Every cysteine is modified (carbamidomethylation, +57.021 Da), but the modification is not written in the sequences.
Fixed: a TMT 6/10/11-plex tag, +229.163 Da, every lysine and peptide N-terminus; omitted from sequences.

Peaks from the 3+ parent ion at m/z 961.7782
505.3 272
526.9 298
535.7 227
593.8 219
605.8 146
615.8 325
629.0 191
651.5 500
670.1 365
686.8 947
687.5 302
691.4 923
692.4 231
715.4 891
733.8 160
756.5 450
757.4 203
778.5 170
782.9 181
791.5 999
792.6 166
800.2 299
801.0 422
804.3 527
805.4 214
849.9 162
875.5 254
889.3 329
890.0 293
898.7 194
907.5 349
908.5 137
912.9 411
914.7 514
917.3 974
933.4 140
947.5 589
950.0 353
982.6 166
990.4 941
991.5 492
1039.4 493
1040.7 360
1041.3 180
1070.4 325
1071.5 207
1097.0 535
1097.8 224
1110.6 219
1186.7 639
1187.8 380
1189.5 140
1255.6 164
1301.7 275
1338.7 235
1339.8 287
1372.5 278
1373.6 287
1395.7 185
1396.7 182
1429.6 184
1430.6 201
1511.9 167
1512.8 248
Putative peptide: EMEHNTVCAAGTS[+79.9663]PVGEIGEEK, 95%
Molecular formula: C111[13C]8H194N29[15N]2O45PS2; Mass error: -3.7 ppm; Cleavages seen: 11 of 21; Source protein: Protein SON (SON, P18583); Taxon: Homo sapiens; Neutral mass: 2882.313 Da; Stretches of unproven order: E1-V7, T12-S13, P14-V15, G19-E20, E21-K22
Peaks accounted for:
b10^2 686.8
y7 990.4
y4 691.4
b11^2 715.4
y9 1186.7
b15^2 947.5
b18^2 1097.0
y5 804.3
b9^2 651.5
y7 iso1 991.5
y12^2 or b4 756.5
y9 iso1 1187.8
b17^2 1040.7
y15^2 907.5
b8^2 615.8
b7 1070.4
b13-H3PO4^2 800.2
b10 iso1 1373.6
b10 1372.5
y2 505.3
y4 iso1 692.4
b7^2 535.7
y9^2 593.8
y5 iso1 805.4
b7 iso1 1071.5
b11 iso1 1430.6
b11 1429.6
y13-H2O^2 782.9
y14-H3PO4^2 778.5
y12 1511.9
y10-H3PO4 1255.6
y6 933.4

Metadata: The biological material was derived from Homo sapiens. Sample conditions: strain: HEK293T; material: cells; extract: phosphopeptide enrichment (Fe-NTA); fraction: 6. Enzymatic digestion was performed using trypsin. Run on Orbitrap Fusion Lumos, fragmented with CID. Fragment masses are of low resolution, good to about 0.5 m/z.